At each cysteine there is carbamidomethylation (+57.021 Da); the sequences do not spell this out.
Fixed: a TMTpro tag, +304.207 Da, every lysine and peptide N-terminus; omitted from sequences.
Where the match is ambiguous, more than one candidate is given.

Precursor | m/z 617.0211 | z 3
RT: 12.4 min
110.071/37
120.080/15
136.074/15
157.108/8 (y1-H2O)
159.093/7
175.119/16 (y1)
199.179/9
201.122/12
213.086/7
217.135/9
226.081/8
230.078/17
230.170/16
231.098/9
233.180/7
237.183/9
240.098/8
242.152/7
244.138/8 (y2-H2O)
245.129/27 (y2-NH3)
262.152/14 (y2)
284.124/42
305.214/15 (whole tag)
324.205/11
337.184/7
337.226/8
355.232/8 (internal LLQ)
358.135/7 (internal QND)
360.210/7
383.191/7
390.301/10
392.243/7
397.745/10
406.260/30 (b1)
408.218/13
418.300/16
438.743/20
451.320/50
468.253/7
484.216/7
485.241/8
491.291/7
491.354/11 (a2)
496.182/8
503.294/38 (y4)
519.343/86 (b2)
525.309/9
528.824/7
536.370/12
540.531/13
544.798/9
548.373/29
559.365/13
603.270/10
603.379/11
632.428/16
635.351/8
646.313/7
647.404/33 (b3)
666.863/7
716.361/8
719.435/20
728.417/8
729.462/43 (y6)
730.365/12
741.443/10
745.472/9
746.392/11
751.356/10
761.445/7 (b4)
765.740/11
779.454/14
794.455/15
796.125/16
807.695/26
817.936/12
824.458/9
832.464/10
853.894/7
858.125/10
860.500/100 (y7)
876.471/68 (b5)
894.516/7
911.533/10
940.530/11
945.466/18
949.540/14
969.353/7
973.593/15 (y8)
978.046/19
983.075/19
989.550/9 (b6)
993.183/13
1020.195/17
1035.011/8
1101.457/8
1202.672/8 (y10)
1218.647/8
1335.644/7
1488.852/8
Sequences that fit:
1. TIQNDIMLLQLSR [99%]
Chemical formula: C74[13C]7H142N20[15N]2O24S; Calculated mass: 1848.0464 Da; Mass error: -2.6 ppm; Bond coverage: 10 of 12; Protein's organism: Homo sapiens

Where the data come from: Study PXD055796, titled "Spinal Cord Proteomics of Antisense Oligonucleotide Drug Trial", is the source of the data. Taxon: Homo sapiens. Sample conditions: run type: fraction series; material: spinal cord tissue; extract: high-pH reversed-phase peptide fraction; fraction: 06. Enzymatic digestion was performed using trypsin. MS/MS on Orbitrap Astral, fragmentation by HCD.